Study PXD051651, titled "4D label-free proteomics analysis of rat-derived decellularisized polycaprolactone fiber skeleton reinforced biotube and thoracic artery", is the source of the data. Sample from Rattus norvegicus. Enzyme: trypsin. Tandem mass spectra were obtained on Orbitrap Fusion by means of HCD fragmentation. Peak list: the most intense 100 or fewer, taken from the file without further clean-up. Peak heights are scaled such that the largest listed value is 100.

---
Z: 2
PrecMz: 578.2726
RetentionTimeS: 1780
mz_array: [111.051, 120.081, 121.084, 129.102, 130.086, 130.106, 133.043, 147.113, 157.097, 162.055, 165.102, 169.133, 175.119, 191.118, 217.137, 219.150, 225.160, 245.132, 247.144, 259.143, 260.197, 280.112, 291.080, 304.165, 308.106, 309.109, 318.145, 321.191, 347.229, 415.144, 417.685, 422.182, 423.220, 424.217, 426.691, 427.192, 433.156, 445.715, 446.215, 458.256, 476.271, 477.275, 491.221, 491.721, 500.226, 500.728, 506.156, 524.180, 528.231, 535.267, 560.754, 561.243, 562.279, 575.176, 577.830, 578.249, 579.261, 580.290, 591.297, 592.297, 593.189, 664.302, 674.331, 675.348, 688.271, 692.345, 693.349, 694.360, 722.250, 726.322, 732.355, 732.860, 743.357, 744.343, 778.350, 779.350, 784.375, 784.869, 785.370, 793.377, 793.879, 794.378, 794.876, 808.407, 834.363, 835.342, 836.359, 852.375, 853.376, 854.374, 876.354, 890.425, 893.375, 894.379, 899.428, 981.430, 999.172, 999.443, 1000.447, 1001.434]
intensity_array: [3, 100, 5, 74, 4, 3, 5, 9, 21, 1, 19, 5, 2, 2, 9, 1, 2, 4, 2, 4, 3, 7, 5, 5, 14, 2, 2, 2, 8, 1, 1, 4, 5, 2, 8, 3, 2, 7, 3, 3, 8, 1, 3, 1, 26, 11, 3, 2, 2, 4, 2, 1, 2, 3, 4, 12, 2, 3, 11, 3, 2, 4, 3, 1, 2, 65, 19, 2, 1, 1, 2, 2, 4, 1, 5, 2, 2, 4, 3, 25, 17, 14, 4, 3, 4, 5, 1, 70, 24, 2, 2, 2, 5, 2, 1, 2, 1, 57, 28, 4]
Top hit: GVFC[Carbamidomethyl]TDESIK (prob. 99%)
Elemental formula: C49H78N12O18S; Precursor error: +2.5 ppm; Matched intensity: 73%; Backbone bonds with an ion: 8 of 9; Protein's organism: Rattus norvegicus; Measured neutral mass: 1154.531 Da; Stretches of unproven order: G1-V2
What each peak is: {"147.113": "y1", "260.197": "y2", "347.229": "y3", "476.271": "y4", "591.297": "y5", "692.345": "y6", "852.375": "y7", "426.691": "y7++", "999.443": "y8", "500.226": "y8++", "157.097": "b2", "304.165": "b3", "130.086": "y1-NH3", "458.256": "y4-H2O", "674.331": "y6-H2O", "834.363": "y7-H2O", "835.342": "y7-NH3", "417.685": "y7-H2O++", "981.430": "y8-H2O", "491.221": "y8-H2O++", "129.102": "a2", "219.150": "internal-VF-CO", "247.144": "internal-VF", "280.112": "internal-FC[Carbamidomethyl]-CO", "308.106": "internal-FC[Carbamidomethyl]", "433.156": "internal-TDES", "506.156": "internal-C[Carbamidomethyl]TDE", "524.180": "internal-FC[Carbamidomethyl]TD", "120.081": "Imm-F", "133.043": "Imm-C(cam)", "121.084": "Imm-F iso1", "130.106": "a2 iso1", "309.109": "internal-FC[Carbamidomethyl] iso1", "427.192": "y7++ iso1", "477.275": "y4 iso1", "491.721": "y8-H2O++ iso1", "500.728": "y8++ iso1", "592.297": "y5 iso1", "693.349": "y6 iso1", "853.376": "y7 iso1", "854.374": "y7 iso2", "1000.447": "y8 iso1"}